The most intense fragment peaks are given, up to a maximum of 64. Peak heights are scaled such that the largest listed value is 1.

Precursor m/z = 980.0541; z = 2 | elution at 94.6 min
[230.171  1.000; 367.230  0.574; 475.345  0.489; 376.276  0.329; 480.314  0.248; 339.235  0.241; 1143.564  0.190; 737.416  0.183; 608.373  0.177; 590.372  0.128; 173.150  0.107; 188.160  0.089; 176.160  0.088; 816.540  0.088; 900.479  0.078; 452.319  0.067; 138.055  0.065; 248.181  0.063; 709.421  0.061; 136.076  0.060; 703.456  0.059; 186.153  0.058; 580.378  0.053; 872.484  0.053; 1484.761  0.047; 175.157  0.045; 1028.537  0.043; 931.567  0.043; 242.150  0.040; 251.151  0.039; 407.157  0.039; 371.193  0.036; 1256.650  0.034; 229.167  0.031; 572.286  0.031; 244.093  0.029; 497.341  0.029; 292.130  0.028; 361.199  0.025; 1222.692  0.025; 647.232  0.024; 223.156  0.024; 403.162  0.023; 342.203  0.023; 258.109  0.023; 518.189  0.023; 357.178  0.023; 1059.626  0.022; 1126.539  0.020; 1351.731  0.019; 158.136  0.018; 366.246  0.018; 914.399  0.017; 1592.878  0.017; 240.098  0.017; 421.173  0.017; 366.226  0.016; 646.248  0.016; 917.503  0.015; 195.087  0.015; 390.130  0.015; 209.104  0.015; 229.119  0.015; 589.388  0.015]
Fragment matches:
136.08	Imm-Y
229.12	internal DL
230.17	whole tag
240.10	internal QE-H2O
242.15	internal LQ
244.09	internal QD
258.11	internal QE
292.13	internal YQ
339.24	a1+
342.20	internal DLL
357.18	internal QDL
367.23	b1+
371.19	internal LQE
376.28	y1+
403.16	internal QEY-H2O
407.16	internal YQD
421.17	internal QEY
452.32	a2+
475.35	y2+
480.31	b2+
572.29	b7++
580.38	a3+
590.37	y3+
608.37	b3+
703.46	y4+
709.42	a4+
737.42	b4+
816.54	y5+
872.48	a5+
900.48	b5+
931.57	y6+
1028.54	b6+
1059.63	y7+
1126.54	b7-NH3+
1143.56	b7+
1222.69	y8+
1256.65	b8+
1351.73	y9+
1484.76	b10+
1592.88	y11+
Possible sequences:
1) [TMT6plex]-HLQEYQDLLN[Deamidated]VK[TMT6plex] (prob. 99%)
Error: +2.9 ppm
Share of listed intensity explained: 84%
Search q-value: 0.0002
Protein match: Glial fibrillary acidic protein (Gfap, P03995)
Organism: Mus musculus
Precursor neutral mass: 1958.094 Da

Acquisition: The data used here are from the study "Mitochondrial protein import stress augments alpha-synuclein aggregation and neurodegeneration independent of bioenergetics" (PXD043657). Sample from Mus musculus. The sample: material: spinal cord, Triton X-100 insoluble fraction; extract: 0.5% Triton X-100 insoluble fraction. Proteolysis: trypsin. The experiment used Orbitrap Fusion Lumos as its mass spectrometer.